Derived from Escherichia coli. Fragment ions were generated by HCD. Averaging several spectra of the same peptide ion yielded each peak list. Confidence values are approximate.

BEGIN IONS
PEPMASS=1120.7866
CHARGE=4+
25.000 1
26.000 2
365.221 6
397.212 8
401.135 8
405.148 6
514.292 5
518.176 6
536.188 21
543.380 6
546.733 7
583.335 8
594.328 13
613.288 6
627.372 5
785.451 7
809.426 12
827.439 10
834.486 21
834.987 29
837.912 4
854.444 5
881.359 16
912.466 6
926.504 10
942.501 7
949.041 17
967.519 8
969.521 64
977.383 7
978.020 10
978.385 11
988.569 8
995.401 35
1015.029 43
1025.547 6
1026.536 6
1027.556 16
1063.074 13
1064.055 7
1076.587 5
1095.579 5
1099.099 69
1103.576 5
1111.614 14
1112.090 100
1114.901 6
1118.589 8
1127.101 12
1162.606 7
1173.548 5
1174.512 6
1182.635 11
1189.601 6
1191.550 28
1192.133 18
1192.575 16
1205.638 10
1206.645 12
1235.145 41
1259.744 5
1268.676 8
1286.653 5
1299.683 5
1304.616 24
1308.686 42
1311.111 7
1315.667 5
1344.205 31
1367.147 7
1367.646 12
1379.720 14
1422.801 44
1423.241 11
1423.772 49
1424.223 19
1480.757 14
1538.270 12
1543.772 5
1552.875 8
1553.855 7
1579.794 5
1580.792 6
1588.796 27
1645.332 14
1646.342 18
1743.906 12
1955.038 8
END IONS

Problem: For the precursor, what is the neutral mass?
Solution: 4479.117 Da, from (m/z − 1.00728) × 4.

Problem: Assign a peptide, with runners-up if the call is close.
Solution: MGTMDPTFNPVITDDSAAFSEQAVAAMEKELSKLQLTDSYK
Confidence in the match: 99%
Also possible: -

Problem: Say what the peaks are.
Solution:
397.212  y(3)
405.148  internal-GTMD
518.176  b(5)-H2O
536.188  b(5)
613.288  y(5)
854.444  y(7)
881.359  b(8)
942.501  y(16)²⁺
967.519  y(8)
969.521  y(17)-NH3²⁺
977.383  b(9)-H2O
978.020  y(17)²⁺
978.385  b(9)-NH3
995.401  b(9)
1027.556  y(18)²⁺
1063.074  y(19)²⁺
1118.589  y(20)-NH3²⁺
1127.101  y(20)²⁺
1162.606  y(32)³⁺
1174.512  b(11)-NH3
1182.635  y(10)
1191.550  b(11)
1235.145  y(22)²⁺
1299.683  y(23)-H2O²⁺
1304.616  b(12)
1308.686  y(23)²⁺
1315.667  y(36)³⁺
1344.205  y(24)²⁺
1379.720  y(25)²⁺
1423.241  y(26)²⁺
1480.757  y(27)²⁺
1538.270  y(28)²⁺
1552.875  y(13)
1553.855  y(13) iso1
1579.794  y(29)-H2O²⁺
1588.796  y(29)²⁺
1645.332  y(30)²⁺
1955.038  y(17)

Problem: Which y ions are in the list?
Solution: y3, y5, y7, y8, y10, y13, y16, y17, y18, y19, y20, y22, y23, y24, y25, y26, y27, y28, y29, y30, y32 and y36.

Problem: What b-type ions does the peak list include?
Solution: b5, b8, b9, b11 and b12.

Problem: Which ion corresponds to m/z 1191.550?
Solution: m/z 1191.550 = b(11); the first 11 residues (MGTMDPTFNPV), charge 1+.